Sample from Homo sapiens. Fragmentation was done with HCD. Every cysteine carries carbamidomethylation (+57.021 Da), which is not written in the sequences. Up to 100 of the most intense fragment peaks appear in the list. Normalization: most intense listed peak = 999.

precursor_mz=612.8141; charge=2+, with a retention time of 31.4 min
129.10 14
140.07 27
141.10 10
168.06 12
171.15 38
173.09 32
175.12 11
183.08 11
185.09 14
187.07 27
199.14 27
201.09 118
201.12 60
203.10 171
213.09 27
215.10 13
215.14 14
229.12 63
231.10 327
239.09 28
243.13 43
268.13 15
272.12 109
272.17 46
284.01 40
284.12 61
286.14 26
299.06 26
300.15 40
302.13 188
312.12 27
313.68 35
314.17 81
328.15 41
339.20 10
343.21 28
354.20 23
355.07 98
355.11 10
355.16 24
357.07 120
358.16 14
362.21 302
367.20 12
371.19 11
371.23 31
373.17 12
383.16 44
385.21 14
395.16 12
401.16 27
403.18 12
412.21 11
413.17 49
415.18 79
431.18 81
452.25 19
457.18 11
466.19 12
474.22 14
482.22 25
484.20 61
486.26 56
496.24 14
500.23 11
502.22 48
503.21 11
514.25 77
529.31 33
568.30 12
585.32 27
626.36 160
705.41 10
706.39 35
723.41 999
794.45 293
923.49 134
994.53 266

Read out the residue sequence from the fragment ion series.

In neutral form, the 2+ precursor at m/z 612.8141 has a mass of 1223.614 Da.

Take water plus a proton (19.018) as the start and read the y series from the C-terminus:
y1 175.12: +156.10 = R
y2 272.17: +97.05 = P
y3 343.21: +71.04 = A
y5 529.31: +186.10 = a gap consistent with S + V
y6 626.36: +97.05 = P
y7 723.41: +97.05 = P
y8 794.45: +71.04 = A
y9 923.49: +129.04 = E
y10 994.53: +71.04 = A
From the last y ion to the whole peptide (MH+): 230.09 = a gap consistent with E + T, or M + V

The b ladder begins at 1.007 (a proton) and is read from the N-terminus:
b2 231.10: +230.09 = a gap consistent with E + T, or M + V
b3 302.13: +71.03 = A
b4 431.18: +129.05 = E
b5 502.22: +71.04 = A

What the steps support is <230.09>AEAPP<186.10>APR; they leave the rest open.

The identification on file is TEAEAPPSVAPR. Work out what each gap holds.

The gap of 230.09 is TE, calculated 230.090.
The gap of 186.10 is SV, calculated 186.100.
The whole peptide comes to 1223.615 Da, against 1223.614 measured.

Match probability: 99%
Assigned peaks: {"y7": 723.41, "b2": 231.10, "y7++": 362.21, "y8": 794.45, "y10": 994.53, "b3": 302.13, "a2": 203.10, "y6": 626.36, "y9": 923.49, "int. EA": 201.09, "int. AEA": 272.12, "b4": 431.18, "b5-H2O": 484.20, "b3-H2O": 284.12, "b4-H2O": 413.17, "b5": 502.22, "y2": 272.17, "y7-NH3": 706.39, "y6++": 313.68, "y5": 529.31, "int. EA-CO": 173.09, "y3": 343.21, "int. EAEA": 401.16, "b2-H2O": 213.09, "int. PPSVA": 452.25, "a5": 474.22, "int. PS": 185.09, "a4": 403.18, "int. EA-H2O": 183.08, "y1": 175.12, "y7-H2O": 705.41}